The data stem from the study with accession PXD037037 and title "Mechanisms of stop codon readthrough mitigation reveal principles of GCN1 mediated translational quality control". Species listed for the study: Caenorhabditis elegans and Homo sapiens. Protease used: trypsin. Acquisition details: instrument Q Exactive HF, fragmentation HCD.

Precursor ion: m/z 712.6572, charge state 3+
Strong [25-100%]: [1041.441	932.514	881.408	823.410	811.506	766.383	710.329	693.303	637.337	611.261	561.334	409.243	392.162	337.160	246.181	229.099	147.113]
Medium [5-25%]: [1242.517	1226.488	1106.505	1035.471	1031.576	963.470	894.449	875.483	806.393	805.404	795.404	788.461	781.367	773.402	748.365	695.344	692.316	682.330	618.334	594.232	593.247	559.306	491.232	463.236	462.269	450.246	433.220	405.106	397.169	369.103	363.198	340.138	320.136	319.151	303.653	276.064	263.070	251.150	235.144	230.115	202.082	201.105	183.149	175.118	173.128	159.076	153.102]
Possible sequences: none found